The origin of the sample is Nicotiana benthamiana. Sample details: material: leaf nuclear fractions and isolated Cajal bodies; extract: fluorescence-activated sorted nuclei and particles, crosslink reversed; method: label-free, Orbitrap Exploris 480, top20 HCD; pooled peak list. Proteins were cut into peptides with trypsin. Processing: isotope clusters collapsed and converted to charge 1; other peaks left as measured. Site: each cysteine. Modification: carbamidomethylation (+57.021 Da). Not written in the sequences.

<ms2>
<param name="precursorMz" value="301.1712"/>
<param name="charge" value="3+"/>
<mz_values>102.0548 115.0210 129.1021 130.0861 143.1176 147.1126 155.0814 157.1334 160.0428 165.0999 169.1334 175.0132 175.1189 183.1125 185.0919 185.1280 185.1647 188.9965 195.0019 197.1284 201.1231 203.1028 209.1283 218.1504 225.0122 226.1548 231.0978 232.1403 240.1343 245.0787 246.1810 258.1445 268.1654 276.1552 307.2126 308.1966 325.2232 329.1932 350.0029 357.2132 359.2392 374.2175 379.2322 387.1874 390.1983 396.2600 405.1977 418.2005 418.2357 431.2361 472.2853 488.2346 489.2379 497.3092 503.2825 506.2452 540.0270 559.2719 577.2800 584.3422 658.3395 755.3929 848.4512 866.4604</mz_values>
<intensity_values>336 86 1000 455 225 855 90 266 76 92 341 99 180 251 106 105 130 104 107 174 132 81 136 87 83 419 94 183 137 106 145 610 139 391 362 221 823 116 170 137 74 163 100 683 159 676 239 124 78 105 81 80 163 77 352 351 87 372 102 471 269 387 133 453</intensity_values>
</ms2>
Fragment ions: 147.1126: y1 | 276.1552: y2 | 405.1977: y3 | 203.1028: y3²⁺ | 506.2452: y4 | 577.2800: y5 | 226.1548: b2 | 325.2232: b3 | 396.2600: b4 | 497.3092: b5 | 755.3929: b7 | 129.1021: y1-H2O | 130.0861: y1-NH3 | 258.1445: y2-H2O | 387.1874: y3-H2O | 488.2346: y4-H2O | 559.2719: y5-H2O | 658.3395: y6-H2O | 209.1283: b2-NH3 | 307.2126: b3-H2O | 308.1966: b3-NH3 | 379.2322: b4-NH3 | 169.1334: internal PV-CO | 197.1284: internal PV | 231.0978: internal TE | 268.1654: internal PVA | 102.0548: imm(E)
Interpretation: KPVATEEK
Confidence: high, 99%
Calculated monoisotopic mass: 900.4916 Da
Share of listed intensity explained: 63%
Cleavages seen: 6 of 7
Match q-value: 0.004
Observed mass: 900.492 Da
Order not shown by the fragments: K1-P2